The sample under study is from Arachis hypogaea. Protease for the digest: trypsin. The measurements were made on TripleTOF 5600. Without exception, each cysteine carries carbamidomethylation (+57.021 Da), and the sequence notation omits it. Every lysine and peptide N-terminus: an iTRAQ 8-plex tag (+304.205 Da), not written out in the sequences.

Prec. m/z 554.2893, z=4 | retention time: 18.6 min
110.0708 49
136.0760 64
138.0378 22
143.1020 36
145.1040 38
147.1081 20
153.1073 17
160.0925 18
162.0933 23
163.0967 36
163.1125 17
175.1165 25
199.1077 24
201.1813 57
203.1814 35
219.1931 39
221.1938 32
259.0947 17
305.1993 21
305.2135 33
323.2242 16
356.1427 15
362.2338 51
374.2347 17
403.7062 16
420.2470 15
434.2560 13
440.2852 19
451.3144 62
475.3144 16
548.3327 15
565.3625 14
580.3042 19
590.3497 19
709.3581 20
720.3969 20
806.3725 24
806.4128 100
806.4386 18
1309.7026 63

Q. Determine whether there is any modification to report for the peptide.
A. None.

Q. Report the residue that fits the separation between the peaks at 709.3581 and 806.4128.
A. A residue mass of 97.0528, that of proline (P), matches the observed gap of 97.0547.

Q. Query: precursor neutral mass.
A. Taking the proton mass 1.00728 off the m/z and then multiplying by 4 gives 2213.128 Da.

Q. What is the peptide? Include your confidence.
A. {"GIDDGKDVPEEYLR": "99%"}

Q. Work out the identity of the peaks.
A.
175.1165  y1
580.3042  y4
709.3581  y5
806.4128  y6
403.7062  y6++
362.2338  b1
475.3144  b2
590.3497  b3
1309.7026  b7
356.1427  int(PEE)
136.0760  imm Y
305.2135  cleaved tag

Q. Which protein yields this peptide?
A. SEC7 domain-containing protein (Ahy_B04g071711, A0A444ZLF4), residues 784 to 797 (not unique: other genes encoding it, 1).

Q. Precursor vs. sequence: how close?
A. Expected m/z 554.3020; deviation -22.9 ppm.